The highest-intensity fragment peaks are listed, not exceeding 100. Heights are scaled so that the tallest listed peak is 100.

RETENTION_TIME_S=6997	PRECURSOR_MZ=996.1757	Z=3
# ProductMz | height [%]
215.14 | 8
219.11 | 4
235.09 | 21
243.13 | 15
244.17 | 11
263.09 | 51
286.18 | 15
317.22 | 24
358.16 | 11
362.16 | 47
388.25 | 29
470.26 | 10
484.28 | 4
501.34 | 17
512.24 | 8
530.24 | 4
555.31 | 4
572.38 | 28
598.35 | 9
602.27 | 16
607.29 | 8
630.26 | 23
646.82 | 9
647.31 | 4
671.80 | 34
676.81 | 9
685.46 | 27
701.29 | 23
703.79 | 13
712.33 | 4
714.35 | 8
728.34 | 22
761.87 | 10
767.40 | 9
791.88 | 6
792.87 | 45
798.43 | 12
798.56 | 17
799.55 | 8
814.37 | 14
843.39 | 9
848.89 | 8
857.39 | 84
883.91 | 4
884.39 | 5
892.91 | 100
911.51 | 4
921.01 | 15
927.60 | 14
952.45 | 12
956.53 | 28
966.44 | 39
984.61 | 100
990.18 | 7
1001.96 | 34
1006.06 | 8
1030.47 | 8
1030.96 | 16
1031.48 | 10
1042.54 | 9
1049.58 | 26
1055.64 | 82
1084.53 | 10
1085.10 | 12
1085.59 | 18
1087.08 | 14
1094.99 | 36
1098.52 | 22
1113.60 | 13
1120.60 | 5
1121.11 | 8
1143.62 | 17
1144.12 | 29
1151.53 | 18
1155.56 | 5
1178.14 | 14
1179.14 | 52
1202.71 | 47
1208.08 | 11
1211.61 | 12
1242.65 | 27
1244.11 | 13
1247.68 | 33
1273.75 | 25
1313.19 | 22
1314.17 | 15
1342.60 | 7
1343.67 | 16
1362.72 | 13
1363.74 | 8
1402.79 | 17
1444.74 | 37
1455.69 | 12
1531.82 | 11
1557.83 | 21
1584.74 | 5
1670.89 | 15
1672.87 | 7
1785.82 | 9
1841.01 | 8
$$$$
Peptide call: MMVMHAINREEIEEAFAGEIIALAGLK
Certainty: 99%
Mods: none
Intensity explained: 68%
Backbone bonds with an ion: 22 of 26
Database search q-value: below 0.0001
Source protein: Elongation factor G (fusA, A1B023)
Protein positions: 371-397
Protein's organism: Paracoccus denitrificans
Order taken from the database: N8-R9, G25-K27
Peak identities: 215.14 internal EI-CO; 219.11 internal AF; 235.09 a2; 243.13 internal EI; 263.09 b2; 317.22 y3; 362.16 b3; 388.25 y4; 501.34 y5; 572.38 y6; 607.29 b10^2+; 630.26 b5; 671.80 b11^2+; 685.46 y7; 701.29 b6; 728.34 b12^2+; 792.87 b13^2+; 814.37 b7; 848.89 b14-NH3^2+; 857.39 b14^2+; 883.91 b15-H2O^2+; 884.39 b15-NH3^2+; 892.91 b15^2+; 966.44 b16^2+; 984.61 y10; 990.18 precursor-H2O^3+; 1001.96 b17^2+; 1030.47 b18^2+; 1030.96 b18^2+ isotope; 1055.64 y11; 1084.53 b9; 1087.08 y20^2+; 1094.99 b19^2+; 1143.62 y21^2+; 1144.12 y21^2+ isotope; 1151.53 b20^2+; 1179.14 y22^2+; 1202.71 y12; 1208.08 b21^2+; 1247.68 y23^2+; 1273.75 y13; 1313.19 y24^2+; 1342.60 b11; 1362.72 y25^2+; 1402.79 y14; 1455.69 b12; 1531.82 y15; 1584.74 b13

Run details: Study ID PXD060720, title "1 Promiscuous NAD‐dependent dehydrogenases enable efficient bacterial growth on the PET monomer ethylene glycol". Sample source (organism): Paracoccus denitrificans SD1. The study asks which enzymes let Paracoccus denitrificans grow on the PET monomer ethylene glycol. Label-free whole-cell proteomics compared cells grown on ethylene glycol with cells grown on glyoxylate, and also profiled laboratory-evolved strains grown on ethylene glycol. Sample details: material: cells. The protein sample was treated with trypsin for digestion. Instrument = Orbitrap Exploris 480; fragmentation = HCD.